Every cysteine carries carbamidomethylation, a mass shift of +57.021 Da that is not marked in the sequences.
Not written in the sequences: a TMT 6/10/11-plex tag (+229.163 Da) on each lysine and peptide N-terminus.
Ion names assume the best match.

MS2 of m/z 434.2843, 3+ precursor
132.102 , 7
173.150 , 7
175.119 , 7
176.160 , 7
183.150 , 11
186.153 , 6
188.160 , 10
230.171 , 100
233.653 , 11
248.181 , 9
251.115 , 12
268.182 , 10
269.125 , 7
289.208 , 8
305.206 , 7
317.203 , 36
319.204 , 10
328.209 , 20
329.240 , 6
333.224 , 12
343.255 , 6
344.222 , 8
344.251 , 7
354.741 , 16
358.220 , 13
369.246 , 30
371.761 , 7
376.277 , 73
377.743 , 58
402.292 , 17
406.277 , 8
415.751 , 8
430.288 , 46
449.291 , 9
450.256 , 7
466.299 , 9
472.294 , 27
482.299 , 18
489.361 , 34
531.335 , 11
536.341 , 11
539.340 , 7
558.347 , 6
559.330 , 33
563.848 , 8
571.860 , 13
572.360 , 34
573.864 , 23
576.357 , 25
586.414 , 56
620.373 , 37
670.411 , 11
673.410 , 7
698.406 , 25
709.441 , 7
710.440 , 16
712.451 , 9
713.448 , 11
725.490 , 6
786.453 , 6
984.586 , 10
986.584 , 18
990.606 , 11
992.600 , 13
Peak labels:
y1	376.277
y2	489.361
y3	586.414
y4^2	371.761
b1	317.203
b2	430.288
b3	559.330
b4^2	358.220
y4-17	725.490
b4-17	698.406
a1	289.208
a2	402.292
a3	531.335
whole tag	230.171
Peptide call: SIERPLK [99%]
Molecular formula: C53[13C]8H107N13[15N]2O15
Bond coverage: 6 of 6
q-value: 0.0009
Precursor neutral mass: 1299.831 Da
Residues the ladder does not order: none

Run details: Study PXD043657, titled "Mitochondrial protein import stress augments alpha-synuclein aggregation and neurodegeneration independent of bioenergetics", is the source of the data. The specimen is from Mus musculus. Sample details: material: spinal cord, Triton X-100 insoluble fraction; extract: 0.5% Triton X-100 insoluble fraction. Digestion protease: trypsin. Recorded on Orbitrap Fusion Lumos.